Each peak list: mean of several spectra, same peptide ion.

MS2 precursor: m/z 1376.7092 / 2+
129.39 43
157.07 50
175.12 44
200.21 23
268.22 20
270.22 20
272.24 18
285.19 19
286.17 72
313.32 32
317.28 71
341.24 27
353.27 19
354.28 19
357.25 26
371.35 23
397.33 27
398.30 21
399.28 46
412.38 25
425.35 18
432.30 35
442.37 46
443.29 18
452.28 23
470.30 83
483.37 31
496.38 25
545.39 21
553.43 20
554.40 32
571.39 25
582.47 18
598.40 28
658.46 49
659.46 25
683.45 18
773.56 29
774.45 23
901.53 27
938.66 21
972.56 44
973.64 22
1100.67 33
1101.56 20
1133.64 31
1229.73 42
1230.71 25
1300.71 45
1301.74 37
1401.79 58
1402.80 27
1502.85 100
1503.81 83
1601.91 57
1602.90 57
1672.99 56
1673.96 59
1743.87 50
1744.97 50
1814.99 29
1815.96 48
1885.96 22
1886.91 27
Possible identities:
* GVELAQPTAAAAAVTTAEQAQDLIDAAR [firm, 99%]
Theoretical neutral mass: 2751.4039 Da | Intensity explained: 74% | Bond coverage: 23 of 27 | Stretches of unproven order: G1-V2, P7-A9
Peaks accounted for:
129.39 43 unassigned
157.07 50 b(2)
175.12 44 y(1)
200.21 23 unassigned
268.22 20 b(3)-H2O
270.22 20 unassigned
272.24 18 unassigned
285.19 19 unassigned
286.17 72 b(3)
313.32 32 unassigned
317.28 71 y(3)
341.24 27 unassigned
353.27 19 unassigned
354.28 19 unassigned
357.25 26 unassigned
371.35 23 a(4)
397.33 27 unassigned
398.30 21 unassigned
399.28 46 b(4)
412.38 25 unassigned
425.35 18 unassigned
432.30 35 y(4)
442.37 46 a(5)
443.29 18 unassigned
452.28 23 b(5)-H2O
470.30 83 b(5)
483.37 31 unassigned
496.38 25 unassigned
545.39 21 y(5)
553.43 20 unassigned
554.40 32 unassigned
571.39 25 unassigned
582.47 18 unassigned
598.40 28 b(6)
658.46 49 y(6)
659.46 25 y(6) iso1
683.45 18 unassigned
773.56 29 y(7)
774.45 23 unassigned
901.53 27 y(8)
938.66 21 b(10)
972.56 44 y(9)
973.64 22 y(9) iso1
1100.67 33 y(10)
1101.56 20 y(10) iso1
1133.64 31 b(13)-H2O
1229.73 42 y(11)
1230.71 25 y(11) iso1
1300.71 45 y(12)
1301.74 37 y(12) iso1
1401.79 58 y(13)
1402.80 27 y(13) iso1
1502.85 100 y(14)
1503.81 83 y(14) iso1
1601.91 57 y(15)
1602.90 57 y(15) iso1
1672.99 56 y(16)
1673.96 59 y(16) iso1
1743.87 50 y(17)
1744.97 50 y(17) iso1
1814.99 29 y(18)
1815.96 48 unassigned
1885.96 22 y(19)
1886.91 27 y(19) iso1

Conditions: Organism(s): Zea mays. Fragmentation was done with HCD. Fragment masses are of low resolution, good to about 0.5 m/z.